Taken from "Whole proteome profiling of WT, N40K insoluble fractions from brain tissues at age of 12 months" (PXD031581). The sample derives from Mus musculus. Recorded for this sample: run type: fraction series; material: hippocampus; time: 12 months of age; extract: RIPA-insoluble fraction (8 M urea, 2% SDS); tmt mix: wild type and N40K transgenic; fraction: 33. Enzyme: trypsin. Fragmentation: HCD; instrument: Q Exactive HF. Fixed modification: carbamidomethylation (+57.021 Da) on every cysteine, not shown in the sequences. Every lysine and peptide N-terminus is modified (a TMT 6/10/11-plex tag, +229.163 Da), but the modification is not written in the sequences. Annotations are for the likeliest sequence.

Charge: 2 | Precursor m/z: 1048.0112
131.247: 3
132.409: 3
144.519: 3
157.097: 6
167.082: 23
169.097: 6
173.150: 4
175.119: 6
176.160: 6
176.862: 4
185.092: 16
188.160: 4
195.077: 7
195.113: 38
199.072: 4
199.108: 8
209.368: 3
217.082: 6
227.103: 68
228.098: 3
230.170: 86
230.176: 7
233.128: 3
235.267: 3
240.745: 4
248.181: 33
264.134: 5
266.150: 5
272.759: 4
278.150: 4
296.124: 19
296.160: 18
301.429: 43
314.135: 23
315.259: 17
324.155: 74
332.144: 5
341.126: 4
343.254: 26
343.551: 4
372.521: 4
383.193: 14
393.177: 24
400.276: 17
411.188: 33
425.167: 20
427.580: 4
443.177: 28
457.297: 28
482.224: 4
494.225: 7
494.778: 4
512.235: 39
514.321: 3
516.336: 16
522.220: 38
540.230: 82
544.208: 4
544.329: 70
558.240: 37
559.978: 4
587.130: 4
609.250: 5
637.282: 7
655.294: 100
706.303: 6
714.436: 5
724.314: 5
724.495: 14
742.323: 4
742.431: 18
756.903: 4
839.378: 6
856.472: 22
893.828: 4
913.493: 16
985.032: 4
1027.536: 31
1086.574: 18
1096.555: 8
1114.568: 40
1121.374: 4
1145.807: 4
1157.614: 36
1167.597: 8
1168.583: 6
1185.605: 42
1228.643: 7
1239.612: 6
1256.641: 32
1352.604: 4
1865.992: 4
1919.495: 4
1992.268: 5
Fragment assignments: internal SP-CO 157.097 | internal SP-H2O 167.082 | internal AP 169.097 | internal SP 185.092 | internal PP 195.113 | internal ES-H2O 199.072 | internal PT 199.108 | internal ES 217.082 | y_2-H2O 227.103 | cleaved tag 230.170 | y_3-H2O 314.135 | a_1 315.259 | internal PPE 324.155 | y_3 332.144 | b_1 343.254 | b_2 400.276 | internal SPPE 411.188 | y_4-H2O 443.177 | b_3 457.297 | a_4 516.336 | y_5-H2O 540.230 | b_4 544.329 | y_5 558.240 | y_6-H2O 637.282 | y_6 655.294 | a_6 714.436 | y_7-H2O 724.314 | y_7 742.323 | b_6 742.431 | y_8 839.378 | b_7 856.472 | b_8 913.493 | b_9 1027.536 | a_10 1086.574 | b_10-H2O 1096.555 | b_10 1114.568 | a_11 1157.614 | b_11-H2O 1167.597 | b_11-NH3 1168.583 | b_11 1185.605 | a_12 1228.643 | b_12-NH3 1239.612 | b_12 1256.641
Peptide call: LGGSPTNGNSAAPSPPESEP - very strong
PTMs: only the fixed ones; Molecular formula: C85[13C]4H140N23[15N]O34; Monoisotopic mass: 2094.0068 Da; Protein match: Diphosphoinositol polyphosphate phosphohydrolase 3-alpha (Nudt10, P0C027); Neutral mass: 2094.008 Da